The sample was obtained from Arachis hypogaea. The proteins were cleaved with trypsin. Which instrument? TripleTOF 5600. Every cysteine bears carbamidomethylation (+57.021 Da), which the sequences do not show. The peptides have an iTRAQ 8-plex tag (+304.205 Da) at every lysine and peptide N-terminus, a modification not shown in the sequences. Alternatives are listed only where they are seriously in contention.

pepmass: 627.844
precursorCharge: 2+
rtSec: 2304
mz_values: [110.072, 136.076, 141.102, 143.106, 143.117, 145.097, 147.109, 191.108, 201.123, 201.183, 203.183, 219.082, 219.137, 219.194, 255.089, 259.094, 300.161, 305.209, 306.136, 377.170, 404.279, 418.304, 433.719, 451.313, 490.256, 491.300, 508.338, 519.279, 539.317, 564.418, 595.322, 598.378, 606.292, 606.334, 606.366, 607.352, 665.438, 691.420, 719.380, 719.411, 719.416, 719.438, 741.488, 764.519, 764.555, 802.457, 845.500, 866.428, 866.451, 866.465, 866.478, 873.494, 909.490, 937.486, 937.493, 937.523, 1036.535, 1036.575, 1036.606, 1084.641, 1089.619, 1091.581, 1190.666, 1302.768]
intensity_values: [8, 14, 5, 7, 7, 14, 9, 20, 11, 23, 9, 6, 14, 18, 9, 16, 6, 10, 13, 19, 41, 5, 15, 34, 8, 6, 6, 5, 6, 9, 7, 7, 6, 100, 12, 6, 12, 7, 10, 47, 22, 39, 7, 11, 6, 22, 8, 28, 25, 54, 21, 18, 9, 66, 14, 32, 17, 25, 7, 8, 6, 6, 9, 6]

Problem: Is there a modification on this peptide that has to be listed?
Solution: Yes. Present: oxidation on M5.

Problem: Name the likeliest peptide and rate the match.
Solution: VSDIM(ox)AVLS - 99%

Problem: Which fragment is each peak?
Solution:
201.123 → y2-H2O
219.137 → y2
305.209 → intact tag
404.279 → b1
606.334 → b3
719.416 → b4
802.457 → b5-CH4SO
866.465 → b5
873.494 → b6-CH4SO
937.493 → b6
1036.575 → b7

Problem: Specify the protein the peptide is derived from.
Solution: 20 kDa chaperonin, chloroplastic (Ahy_A03g010753, A0A445DND4), residues 1184 to 1192 (shared; other genes: 1).